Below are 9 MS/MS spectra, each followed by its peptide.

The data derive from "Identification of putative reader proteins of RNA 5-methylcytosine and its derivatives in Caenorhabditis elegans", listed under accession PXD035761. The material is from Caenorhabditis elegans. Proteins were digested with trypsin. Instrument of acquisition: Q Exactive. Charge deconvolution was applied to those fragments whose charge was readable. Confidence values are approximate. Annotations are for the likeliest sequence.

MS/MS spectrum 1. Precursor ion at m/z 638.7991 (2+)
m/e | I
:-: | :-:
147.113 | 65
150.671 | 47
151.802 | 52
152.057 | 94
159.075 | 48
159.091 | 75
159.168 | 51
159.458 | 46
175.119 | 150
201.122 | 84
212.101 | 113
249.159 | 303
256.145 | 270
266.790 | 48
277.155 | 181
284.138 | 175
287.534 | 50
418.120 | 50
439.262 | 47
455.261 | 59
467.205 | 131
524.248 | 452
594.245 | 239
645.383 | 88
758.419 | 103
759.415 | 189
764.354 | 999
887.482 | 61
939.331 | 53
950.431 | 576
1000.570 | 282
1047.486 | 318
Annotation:
159.075 → b2
159.091 → immonium W
175.119 → y1
212.101 → b3-18
256.145 → PW-28 internal
284.138 → PW internal
467.205 → y7-17^2
524.248 → y8^2
594.245 → y4
764.354 → y6
950.431 → y7
1047.486 → y8
Plausible peptides: {"ASAPWGIQC[+57.0215]MR": "99%"}
PTMs: carbamidomethylation on C9
Monoisotopic mass: 1275.5852 Da
Matched intensity: 64%
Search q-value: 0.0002
Source protein: Stomatin-like protein stl-1 (stl-1, H2FLJ1)
Protein positions: 164-174
Residues the ladder does not order: A1-S2, G6-I7, Q8-M10

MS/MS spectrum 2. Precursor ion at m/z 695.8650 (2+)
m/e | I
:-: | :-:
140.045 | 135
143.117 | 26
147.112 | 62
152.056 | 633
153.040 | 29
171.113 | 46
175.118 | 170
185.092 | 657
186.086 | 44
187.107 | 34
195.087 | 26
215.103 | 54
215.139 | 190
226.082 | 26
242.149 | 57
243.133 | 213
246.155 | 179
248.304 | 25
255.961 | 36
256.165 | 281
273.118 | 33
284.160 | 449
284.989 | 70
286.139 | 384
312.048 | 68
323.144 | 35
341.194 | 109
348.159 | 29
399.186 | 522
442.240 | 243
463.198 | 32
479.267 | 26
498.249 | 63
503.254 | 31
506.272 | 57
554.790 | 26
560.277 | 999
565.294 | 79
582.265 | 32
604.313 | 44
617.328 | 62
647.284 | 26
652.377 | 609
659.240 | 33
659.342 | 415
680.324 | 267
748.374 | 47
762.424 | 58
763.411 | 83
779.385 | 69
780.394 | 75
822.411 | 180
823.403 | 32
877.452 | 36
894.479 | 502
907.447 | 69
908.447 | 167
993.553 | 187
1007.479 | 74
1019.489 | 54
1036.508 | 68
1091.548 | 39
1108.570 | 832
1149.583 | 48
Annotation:
147.112 → y1
242.149 → b2
680.324 → y5
779.385 → y6
908.447 → y7
1019.489 → y8-17
1036.508 → y8
1149.583 → y9
Plausible peptides: {"LQLQEVEKEM[+15.9949]K": "90%"}
PTMs: oxidation on M10
Monoisotopic mass: 1389.7174 Da
Matched intensity: 8%
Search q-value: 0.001
Source protein: Coiled-coil domain-containing protein 69 (CELE_Y106G6D.1, Q9XX63)
Protein positions: 122-132
Residues the ladder does not order: L1-Q2, E7-M10

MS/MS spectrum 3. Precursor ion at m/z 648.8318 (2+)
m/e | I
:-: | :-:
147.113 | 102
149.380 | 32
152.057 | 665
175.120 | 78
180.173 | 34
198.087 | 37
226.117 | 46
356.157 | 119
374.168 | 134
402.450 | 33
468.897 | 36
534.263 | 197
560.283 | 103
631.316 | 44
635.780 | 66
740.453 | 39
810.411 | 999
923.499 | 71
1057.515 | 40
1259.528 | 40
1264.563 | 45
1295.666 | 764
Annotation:
175.120 → y1
356.157 → b4-18
374.168 → b4
534.263 → y5
810.411 → y7
923.499 → y8
Plausible peptides: {"SANTIYISSNAR": "90%"}
PTMs: none
Monoisotopic mass: 1295.6470 Da
Matched intensity: 43%
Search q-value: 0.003
Source protein: Uncharacterized protein C56G2.3 (C56G2.3, Q09287)
Protein positions: 186-197
Residues the ladder does not order: S1-T4, Y6-I7, S8-A11

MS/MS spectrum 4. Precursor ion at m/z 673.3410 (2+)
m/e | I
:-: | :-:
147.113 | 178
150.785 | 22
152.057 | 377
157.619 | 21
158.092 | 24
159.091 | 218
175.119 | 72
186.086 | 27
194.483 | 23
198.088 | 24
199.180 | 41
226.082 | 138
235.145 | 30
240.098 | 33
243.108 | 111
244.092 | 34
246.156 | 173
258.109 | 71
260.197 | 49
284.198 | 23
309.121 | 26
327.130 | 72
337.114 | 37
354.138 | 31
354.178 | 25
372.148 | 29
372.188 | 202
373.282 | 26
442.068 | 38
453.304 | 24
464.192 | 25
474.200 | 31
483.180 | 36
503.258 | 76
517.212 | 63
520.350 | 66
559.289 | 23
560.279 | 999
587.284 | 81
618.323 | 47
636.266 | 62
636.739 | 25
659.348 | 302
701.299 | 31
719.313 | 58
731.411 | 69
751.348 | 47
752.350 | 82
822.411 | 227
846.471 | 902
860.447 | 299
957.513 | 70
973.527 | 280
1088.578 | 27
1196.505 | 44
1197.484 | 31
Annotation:
147.113 → y1
240.098 → b3-18
258.109 → b3
260.197 → y2
327.130 → PND internal
354.138 → b4-18
372.148 → b4
373.282 → y3
474.200 → PNDF internal
483.180 → b5-17
520.350 → y4
587.284 → PNDFL internal
731.411 → y6-18
846.471 → y7
957.513 → y8-17
1088.578 → y9
Plausible peptides: {"GAENQPNDFLLK": "99%"}
PTMs: none
Monoisotopic mass: 1344.6674 Da
Matched intensity: 29%
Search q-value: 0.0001
Source protein: Pre-rRNA-processing protein Ipi1 N-terminal domain-containing protein (CELE_Y48A6C.4, Q9XWK5)
Protein positions: 318-329
Residues the ladder does not order: G1-E3, P6-D8

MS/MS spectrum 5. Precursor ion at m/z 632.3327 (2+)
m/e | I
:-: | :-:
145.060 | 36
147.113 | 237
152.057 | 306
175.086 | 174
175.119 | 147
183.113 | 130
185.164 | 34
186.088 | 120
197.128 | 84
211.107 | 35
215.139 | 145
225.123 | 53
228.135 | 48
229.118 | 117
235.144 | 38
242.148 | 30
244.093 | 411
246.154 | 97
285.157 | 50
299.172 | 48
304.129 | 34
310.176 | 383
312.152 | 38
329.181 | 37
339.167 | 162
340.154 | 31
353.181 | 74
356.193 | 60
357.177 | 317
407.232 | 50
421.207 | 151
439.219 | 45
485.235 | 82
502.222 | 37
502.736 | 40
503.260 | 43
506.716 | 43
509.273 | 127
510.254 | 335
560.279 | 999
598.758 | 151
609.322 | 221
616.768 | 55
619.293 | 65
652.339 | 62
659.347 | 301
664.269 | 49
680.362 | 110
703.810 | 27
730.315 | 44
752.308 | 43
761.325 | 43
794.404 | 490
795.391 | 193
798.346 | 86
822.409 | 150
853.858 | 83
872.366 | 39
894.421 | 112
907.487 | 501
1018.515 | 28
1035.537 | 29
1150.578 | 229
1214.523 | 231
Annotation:
147.113 → y1
211.107 → b2-18
229.118 → b2
329.181 → a3
339.167 → b3-18
340.154 → b3-17
357.177 → b3
485.235 → DQIQ internal
509.273 → y8-18^2
794.404 → y6
907.487 → y7
1018.515 → y8-17
1035.537 → y8
1150.578 → y9
Plausible peptides: {"LDQIQKDFEK": "99%"}
PTMs: none
Monoisotopic mass: 1262.6507 Da
Matched intensity: 28%
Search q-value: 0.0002
Source protein: Probable phosphoribosylformylglycinamidine synthase (pfas-1, Q19311)
Protein positions: 18-27
Residues the ladder does not order: Q5-E9

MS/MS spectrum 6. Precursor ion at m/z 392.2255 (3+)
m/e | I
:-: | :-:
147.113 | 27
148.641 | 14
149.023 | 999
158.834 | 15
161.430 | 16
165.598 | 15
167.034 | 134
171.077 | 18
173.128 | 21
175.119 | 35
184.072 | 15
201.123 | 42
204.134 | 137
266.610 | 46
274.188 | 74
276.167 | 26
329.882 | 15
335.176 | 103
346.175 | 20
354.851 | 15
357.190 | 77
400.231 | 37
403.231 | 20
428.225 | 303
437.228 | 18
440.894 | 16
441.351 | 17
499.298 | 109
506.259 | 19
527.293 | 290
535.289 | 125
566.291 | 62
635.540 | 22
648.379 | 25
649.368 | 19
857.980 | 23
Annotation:
147.113 → y1
204.134 → y2
335.176 → y3
357.190 → b3
400.231 → a4
428.225 → b4
499.298 → a5
506.259 → b10-17^2
527.293 → b5
535.289 → y5
648.379 → y6
Plausible peptides: {"RAEAVLSLMGK": "99%"}
PTMs: none
Monoisotopic mass: 1173.6540 Da
Matched intensity: 42%
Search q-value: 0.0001
Source protein: Probable 3-hydroxyisobutyrate dehydrogenase, mitochondrial (B0250.5, Q9XTI0)
Protein positions: 147-157
Residues the ladder does not order: R1-E3, S7-L8

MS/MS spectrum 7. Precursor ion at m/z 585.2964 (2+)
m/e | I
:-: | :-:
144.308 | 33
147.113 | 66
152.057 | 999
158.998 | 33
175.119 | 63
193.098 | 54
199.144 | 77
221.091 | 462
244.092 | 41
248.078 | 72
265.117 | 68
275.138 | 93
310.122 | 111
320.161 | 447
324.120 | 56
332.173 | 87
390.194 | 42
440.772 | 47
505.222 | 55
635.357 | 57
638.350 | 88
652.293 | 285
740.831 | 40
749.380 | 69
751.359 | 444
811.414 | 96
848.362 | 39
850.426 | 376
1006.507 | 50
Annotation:
147.113 → y1
193.098 → a2
199.144 → VV internal
221.091 → b2
244.092 → DQ internal
320.161 → b3
390.194 → y3
505.222 → y4
652.293 → y5
751.359 → y6
850.426 → y7
1006.507 → y9
Plausible peptides: {"YGVVVFDQDK": "99%"}
PTMs: none
Monoisotopic mass: 1168.5764 Da
Matched intensity: 54%
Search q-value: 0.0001
Source protein: Mannose-1-phosphate guanylyltransferase catalytic subunit beta (tag-335, A3QMC8)
Protein positions: 143-152
Residues the ladder does not order: Q8-D9

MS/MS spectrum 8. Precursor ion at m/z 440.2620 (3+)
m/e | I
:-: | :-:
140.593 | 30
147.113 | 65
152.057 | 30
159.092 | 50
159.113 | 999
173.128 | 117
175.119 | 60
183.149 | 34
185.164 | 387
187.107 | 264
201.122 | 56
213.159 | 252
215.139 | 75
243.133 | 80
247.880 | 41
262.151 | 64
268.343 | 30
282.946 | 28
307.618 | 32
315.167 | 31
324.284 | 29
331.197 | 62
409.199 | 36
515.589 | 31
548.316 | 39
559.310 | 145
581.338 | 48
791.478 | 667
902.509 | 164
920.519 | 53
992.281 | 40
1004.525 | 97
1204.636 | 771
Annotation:
147.113 → y1
159.113 → a2
173.128 → IS-28 internal
185.164 → VL-28 internal
187.107 → b2
201.122 → IS internal
213.159 → VL internal
215.139 → LE-28 internal
243.133 → LE internal
331.197 → y3
548.316 → PIHIS internal
581.338 → y5
791.478 → y7
902.509 → y8-18
920.519 → y8
Plausible peptides: {"SVVLEPIHISPK": "99%"}
PTMs: none
Monoisotopic mass: 1317.7656 Da
Matched intensity: 68%
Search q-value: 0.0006
Source protein: uS12 prolyl 3-hydroxylase (C17G10.1, Q09973)
Protein positions: 24-35
Residues the ladder does not order: S1-V2, V3-L4, P6-I7, H8-I9, S10-P11

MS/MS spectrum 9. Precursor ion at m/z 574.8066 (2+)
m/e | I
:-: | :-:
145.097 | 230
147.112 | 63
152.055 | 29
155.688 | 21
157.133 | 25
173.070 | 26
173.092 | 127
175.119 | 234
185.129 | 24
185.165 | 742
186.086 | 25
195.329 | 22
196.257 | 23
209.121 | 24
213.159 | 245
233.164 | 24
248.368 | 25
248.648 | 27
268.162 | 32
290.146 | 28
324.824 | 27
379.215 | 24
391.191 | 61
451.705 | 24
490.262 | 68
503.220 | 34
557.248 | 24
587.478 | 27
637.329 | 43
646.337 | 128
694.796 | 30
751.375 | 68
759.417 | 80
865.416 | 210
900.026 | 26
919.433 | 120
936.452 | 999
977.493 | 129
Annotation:
157.133 → IA-28 internal
175.119 → y1
185.129 → IA internal
185.165 → a2
186.086 → AN internal
213.159 → b2
290.146 → y2
391.191 → y3
490.262 → y4
637.329 → y5
751.375 → y6
865.416 → y7
919.433 → y8-17
936.452 → y8
Plausible peptides: {"VIANNFVTDR": "99%"}
PTMs: none
Monoisotopic mass: 1147.5986 Da
Matched intensity: 70%
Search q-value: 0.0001
Source protein: Protein SDA1 homolog (pro-3, Q9NEU2)
Protein positions: 422-431
Residues the ladder does not order: V1-I2